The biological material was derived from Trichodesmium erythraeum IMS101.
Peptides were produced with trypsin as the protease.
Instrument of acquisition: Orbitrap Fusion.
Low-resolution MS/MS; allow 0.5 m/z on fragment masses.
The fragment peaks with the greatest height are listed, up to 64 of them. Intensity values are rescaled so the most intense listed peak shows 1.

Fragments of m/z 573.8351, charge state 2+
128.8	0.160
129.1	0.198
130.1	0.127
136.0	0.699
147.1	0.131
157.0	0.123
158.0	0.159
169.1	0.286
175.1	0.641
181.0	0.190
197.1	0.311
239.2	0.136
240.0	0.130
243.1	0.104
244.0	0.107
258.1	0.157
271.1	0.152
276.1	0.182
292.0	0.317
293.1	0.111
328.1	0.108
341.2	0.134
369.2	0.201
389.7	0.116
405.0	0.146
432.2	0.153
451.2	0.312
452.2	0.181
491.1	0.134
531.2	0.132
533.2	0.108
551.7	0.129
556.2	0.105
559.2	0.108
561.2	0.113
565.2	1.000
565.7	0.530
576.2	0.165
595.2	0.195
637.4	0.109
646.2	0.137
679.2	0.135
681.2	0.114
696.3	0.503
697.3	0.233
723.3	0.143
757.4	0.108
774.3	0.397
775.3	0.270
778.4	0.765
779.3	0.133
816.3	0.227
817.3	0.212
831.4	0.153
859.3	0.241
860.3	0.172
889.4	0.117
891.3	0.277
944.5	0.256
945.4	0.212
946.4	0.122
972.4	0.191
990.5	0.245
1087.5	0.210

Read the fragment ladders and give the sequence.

In neutral form, the 2+ precursor at m/z 573.8351 has a mass of 1145.656 Da.

y series | from C-terminus | start H2O + H+ (19.018):
y1 175.1: +156.1 = R
y3 451.2: +276.1 = a gap that fits E + F, or E + M(+15.99), or L/I + Y (order open)
y5 681.2: +230.0 = a gap that fits D + D, or E + T, or M + V (order open)
y6 778.4: +97.2 = P
y7 891.3: +112.9 = L/I
y8 990.5: +99.2 = V
Difference between MH+ and the last y ion: 156.2 = R

b ladder, starting at 1.007 for a proton, read from the N-terminus:
b? 369.2: +368.2 = an unresolved gap
b? 696.3: +327.1 = an unresolved gap
b? 859.3: +163.0 = Y
b? 972.4: +113.1 = L/I
From the last b ion up to MH+ less water: 156.3 = R

Result: RVLP[230.0]YLR, incomplete where a mass is shown. Each L may be isoleucine.

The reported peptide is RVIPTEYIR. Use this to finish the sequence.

230.0: TE, 230.090 by calculation
Whole peptide: calculated 1145.656 Da, measured 1145.656.

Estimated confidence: 99%
Fragment ions: 565.2: precursor-H2O++, 778.4: y6, 136.0: Imm-Y, 175.1: y1, 565.7: precursor-NH3++, 696.3: b6, 451.2: y3, 891.3: y7, 944.5: a8, 990.5: y8, 859.3: b7, 697.3: b6 13C, 369.2: b3, 129.1: a1, 972.4: b8, 860.3: b7 13C, 158.0: y1-NH3, 831.4: a7, 271.1: y2-NH3, 679.2: b6-NH3, 341.2: a3, 779.3: y6 13C, 157.0: y1-H2O, 389.7: y6++, 681.2: y5